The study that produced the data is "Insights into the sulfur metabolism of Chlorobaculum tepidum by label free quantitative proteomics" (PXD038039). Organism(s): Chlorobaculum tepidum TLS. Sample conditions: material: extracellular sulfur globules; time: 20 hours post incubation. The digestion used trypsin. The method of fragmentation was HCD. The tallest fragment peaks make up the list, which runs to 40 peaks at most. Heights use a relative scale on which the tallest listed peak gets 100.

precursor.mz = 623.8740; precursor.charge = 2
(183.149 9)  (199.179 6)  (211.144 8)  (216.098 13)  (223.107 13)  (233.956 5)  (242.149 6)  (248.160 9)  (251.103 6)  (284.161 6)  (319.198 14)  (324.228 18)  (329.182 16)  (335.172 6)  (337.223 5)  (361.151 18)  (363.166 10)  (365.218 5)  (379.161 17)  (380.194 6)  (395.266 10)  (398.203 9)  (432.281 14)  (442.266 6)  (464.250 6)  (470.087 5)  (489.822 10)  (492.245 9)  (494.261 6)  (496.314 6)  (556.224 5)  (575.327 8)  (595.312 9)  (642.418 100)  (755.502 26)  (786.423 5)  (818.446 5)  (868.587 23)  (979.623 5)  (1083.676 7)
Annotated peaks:
y2	248.16
y3	319.20
y4	432.28
y6	642.42
y7	755.50
y8	868.59
y10	1083.68
b2	251.10
b3	379.16
b4	492.25
y9-NH3	979.62
y9-H2O²⁺	489.82
b3-H2O	361.15
a2	223.11
a4	464.25
internal IP-CO	183.15
internal IP	211.14
internal SQ	216.10
internal QL	242.15
internal LIP	324.23
internal SQL	329.18
internal PILA	395.27
internal SQLI	442.27
internal PILAT	496.31
Call: YSQLIPILATK (confident, 99%)
Error: +0.1 ppm
Cleavages seen: 8 of 10
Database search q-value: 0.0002